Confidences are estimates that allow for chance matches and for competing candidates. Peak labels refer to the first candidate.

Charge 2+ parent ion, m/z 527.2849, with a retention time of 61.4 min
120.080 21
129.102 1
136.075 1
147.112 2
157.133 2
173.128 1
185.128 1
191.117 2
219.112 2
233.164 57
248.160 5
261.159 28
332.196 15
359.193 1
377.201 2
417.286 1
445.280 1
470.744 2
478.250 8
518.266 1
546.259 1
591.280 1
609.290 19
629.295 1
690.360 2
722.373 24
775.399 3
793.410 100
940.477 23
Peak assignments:
| m/z | ion |
|---|---|
| 120.080 | Imm-F |
| 129.102 | y1-H2O |
| 147.112 | y1 |
| 157.133 | AL-CO internal |
| 185.128 | AL internal |
| 191.117 | FA-CO internal |
| 219.112 | FA internal |
| 233.164 | a2 |
| 248.160 | y2 |
| 261.159 | b2 |
| 332.196 | b3 |
| 359.193 | y3-H2O |
| 377.201 | y3 |
| 417.286 | a4 |
| 445.280 | b4 |
| 470.744 | y8 2+ |
| 478.250 | y4 |
| 591.280 | y5-H2O |
| 609.290 | y5 |
| 722.373 | y6 |
| 775.399 | y7-H2O |
| 793.410 | y7 |
| 940.477 | y8 |
Rank 1: LFALMTETK, probability 0.99
Modified residues: none | Monoisotopic mass: 1052.5576 Da | Error: -2.2 ppm | Intensity explained: 98% | Order taken from the database: none

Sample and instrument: Species listed for the study: Yarrowia lipolytica and Rhodotorula toruloides. Experimental condition: strain: IFO0880; material: cells; method: label-free data-dependent acquisition, Orbitrap Fusion Lumos. Proteolysis was carried out with trypsin. Peptides were fragmented with HCD.